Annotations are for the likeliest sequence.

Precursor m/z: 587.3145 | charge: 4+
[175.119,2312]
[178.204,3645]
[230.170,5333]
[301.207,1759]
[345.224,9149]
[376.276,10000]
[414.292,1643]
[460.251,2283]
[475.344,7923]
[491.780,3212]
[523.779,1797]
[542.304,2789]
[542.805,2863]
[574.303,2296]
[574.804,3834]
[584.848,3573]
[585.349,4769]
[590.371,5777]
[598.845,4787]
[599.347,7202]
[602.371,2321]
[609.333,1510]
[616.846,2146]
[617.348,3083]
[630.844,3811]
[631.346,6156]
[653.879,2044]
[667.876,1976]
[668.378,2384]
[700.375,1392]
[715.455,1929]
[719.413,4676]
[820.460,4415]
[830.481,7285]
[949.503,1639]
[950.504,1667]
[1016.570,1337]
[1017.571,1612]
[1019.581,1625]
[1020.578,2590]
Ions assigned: {"376.276": "y1", "475.344": "y2", "590.371": "y3", "230.170": "intact tag", "719.413": "y4", "820.460": "y5", "630.844": "b9^2", "574.303": "b8^2", "523.779": "b7^2", "950.504": "y6 M+1", "949.503": "y6"}
Best match: [TMT6plex]-LGLM[Oxidation]RDDTLHETEDVK[TMT6plex] 0.99
Calculated monoisotopic mass: 2345.2303 Da
Precursor error: -0.6 ppm
Backbone bonds with an ion: 9 of 15
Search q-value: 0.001
Source protein: Cytochrome b-c1 complex subunit 7 (Uqcrb, Q9D855)
Residues: 30-45
Organism: Mus musculus
Order not shown by the fragments: L1-D7

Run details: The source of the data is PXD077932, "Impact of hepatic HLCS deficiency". The sample originates from Mus musculus. Sample conditions: run type: fraction series; material: liver; genotype: Hlcs floxed; time: 24 h fasted; tmt mix: eGFP-injected control and iCre-injected Hlcs liver knockout; fraction: 13. The digesting enzyme was trypsin. These are HCD spectra acquired on Orbitrap Fusion Lumos.